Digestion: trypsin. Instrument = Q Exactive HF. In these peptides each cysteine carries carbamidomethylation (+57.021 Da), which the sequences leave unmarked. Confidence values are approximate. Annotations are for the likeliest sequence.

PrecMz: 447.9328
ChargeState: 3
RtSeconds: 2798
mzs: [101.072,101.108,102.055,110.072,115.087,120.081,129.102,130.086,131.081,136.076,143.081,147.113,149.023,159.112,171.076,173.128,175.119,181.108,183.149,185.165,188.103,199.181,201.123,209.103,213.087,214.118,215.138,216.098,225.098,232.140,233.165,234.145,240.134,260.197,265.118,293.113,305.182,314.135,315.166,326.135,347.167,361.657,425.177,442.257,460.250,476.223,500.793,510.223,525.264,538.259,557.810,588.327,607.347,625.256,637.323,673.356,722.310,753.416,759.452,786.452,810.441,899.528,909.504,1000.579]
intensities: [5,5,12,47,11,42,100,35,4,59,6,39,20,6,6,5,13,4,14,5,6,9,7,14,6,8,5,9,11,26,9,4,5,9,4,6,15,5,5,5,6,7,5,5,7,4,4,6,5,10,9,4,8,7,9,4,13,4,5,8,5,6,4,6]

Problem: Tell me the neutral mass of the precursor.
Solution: Applying (m/z − 1.00728) × 3 yields 1340.777 Da.

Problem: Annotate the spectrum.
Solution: y1 +K 147.113, y3 +GT 305.182, y6 +RPD 673.356, y7 +I 786.452, y8 +L 899.528, y9 +T 1000.579, y9^2+ 500.793, y10^2+ +N 557.810, y11^2+ +V 607.347, y1-18 129.102, y1-17 130.086, a1 101.108, parent-17^3+ 442.257

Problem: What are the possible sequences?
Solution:
1) KVNTLIRPDGTK | 99%

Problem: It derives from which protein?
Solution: 50S ribosomal protein L23, chloroplastic (LOC100527754, C6T5B2), residues 122 to 133; the same sequence is also encoded elsewhere (other genes: 6).